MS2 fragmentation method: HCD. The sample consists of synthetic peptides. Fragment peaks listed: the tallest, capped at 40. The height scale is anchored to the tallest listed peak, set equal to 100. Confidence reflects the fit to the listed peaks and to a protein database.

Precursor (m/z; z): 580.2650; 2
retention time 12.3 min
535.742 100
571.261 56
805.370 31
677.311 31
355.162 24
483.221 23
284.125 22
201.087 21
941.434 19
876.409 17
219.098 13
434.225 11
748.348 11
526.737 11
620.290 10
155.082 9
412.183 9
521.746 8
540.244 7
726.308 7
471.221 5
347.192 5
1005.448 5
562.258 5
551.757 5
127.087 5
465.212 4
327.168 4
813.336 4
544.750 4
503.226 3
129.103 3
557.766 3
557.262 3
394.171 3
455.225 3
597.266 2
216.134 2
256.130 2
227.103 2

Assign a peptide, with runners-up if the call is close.
  GPEAGAGGESKEA (confidence 99%)

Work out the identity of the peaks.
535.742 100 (b12 2+)
571.261 56 (prec-H2O 2+)
805.370 31 (y9)
677.311 31 (y7)
355.162 24 (b4)
483.221 23 (b6)
284.125 22 (b3)
201.087 21 (y2-H2O)
941.434 19 (b11)
876.409 17 (y10)
219.098 13 (y2)
434.225 11 (y4)
748.348 11 (y8)
526.737 11 (b12-H2O 2+)
620.290 10 (y6)
155.082 9 (b2)
412.183 9 (b5)
521.746 8 (?)
540.244 7 (b7)
726.308 7 (b9)
471.221 5 (b11 2+)
347.192 5 (y3)
1005.448 5 (y11)
562.258 5 (?)
551.757 5 (y12 2+)
127.087 5 (a2)
465.212 4 (b6-H2O)
327.168 4 (a4)
813.336 4 (b10)
544.750 4 (?)
503.226 3 (y11 2+)
129.103 3 (?)
557.766 3 (?)
557.262 3 (?)
394.171 3 (b5-H2O)
455.225 3 (a6)
597.266 2 (b8)
216.134 2 (internal SK)
256.130 2 (a3)
227.103 2 (internal PE)

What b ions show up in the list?
b2, b3, b4, b5, b6, b7, b8, b9, b10, b11 and b12.